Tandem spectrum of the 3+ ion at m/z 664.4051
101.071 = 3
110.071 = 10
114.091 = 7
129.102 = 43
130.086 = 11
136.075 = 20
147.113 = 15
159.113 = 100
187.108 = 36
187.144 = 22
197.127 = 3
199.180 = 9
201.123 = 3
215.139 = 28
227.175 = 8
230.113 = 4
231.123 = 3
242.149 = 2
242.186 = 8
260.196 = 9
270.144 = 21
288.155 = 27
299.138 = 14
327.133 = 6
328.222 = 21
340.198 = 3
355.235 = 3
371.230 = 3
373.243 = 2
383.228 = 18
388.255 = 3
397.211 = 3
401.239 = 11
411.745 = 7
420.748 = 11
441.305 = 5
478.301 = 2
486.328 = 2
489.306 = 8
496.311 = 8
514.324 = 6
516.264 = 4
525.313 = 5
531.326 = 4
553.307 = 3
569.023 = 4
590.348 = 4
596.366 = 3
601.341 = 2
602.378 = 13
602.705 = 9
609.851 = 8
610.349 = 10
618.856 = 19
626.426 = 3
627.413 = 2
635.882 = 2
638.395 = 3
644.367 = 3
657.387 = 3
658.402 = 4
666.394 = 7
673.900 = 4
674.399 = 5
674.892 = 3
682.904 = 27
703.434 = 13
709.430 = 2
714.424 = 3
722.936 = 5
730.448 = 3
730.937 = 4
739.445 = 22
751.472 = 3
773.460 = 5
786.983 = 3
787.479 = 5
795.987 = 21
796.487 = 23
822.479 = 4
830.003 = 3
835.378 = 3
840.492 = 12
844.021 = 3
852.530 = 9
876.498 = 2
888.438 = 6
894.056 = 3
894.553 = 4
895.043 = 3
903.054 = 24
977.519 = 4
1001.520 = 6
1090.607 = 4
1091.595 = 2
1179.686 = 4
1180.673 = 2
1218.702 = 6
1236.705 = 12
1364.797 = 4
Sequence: SVTLLIKGPNKHTLTQIK (0.99)
Mods: none | Formula: C90H159N25O25 | Monoisotopic mass: 1990.1939 Da | Precursor mass error: -0.2 ppm | Share of listed intensity explained: 80% | Measured neutral mass: 1990.193 Da
Labelled peaks:
Imm-Q	101.071
Imm-H	110.071
y1-H2O	129.102
y1-NH3	130.086
y1	147.113
a2	159.113
b2	187.108
internal TL-CO	187.144
internal TL-H2O	197.127
internal LL-CO	199.180
internal VT	201.123
internal TL	215.139
internal LL	227.175
internal TQ	230.113
internal QI	242.149
y2-H2O	242.186
y2	260.196
b3-H2O	270.144
b3	288.155
internal TLL	328.222
internal PNK	340.198
y3-NH3	371.230
a4	373.243
b4-H2O	383.228
y3	388.255
b4	401.239
y7-H2O++	411.745
y7++	420.748
internal TLLI	441.305
a5	486.328
y4	489.306
b5-H2O	496.311
b5	514.324
y10++	590.348
y11-H2O++	609.851
y11-NH3++	610.349
y11++	618.856
b6	627.413
b12-H2O++	635.882
parent-H2O+++	658.402
y12-H2O++	673.900
y12-H2O++ iso1	674.399
y12++	682.904
y6	703.434
y13-NH3++	730.937
y13++	739.445
y14-H2O++	786.983
y14-NH3++	787.479
y14++	795.987
y14++ iso1	796.487
y7-H2O	822.479
y7	840.492
y15-NH3++	844.021
y15++	852.530
y16-H2O++	894.056
y16-H2O++ iso1	894.553
y16++	903.054
y10	1179.686
y11-H2O	1218.702
y11	1236.705
y12	1364.797

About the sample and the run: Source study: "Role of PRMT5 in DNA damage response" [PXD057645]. organism=Homo sapiens. The study examines PRMT5, a symmetric arginine dimethyltransferase, and its interacting nuclear and mitochondrial proteins in human cells, and evaluates arginine methylation of these partners. The digest was prepared with trypsin. Precursors were fragmented using HCD; instrument: Orbitrap Exploris 240.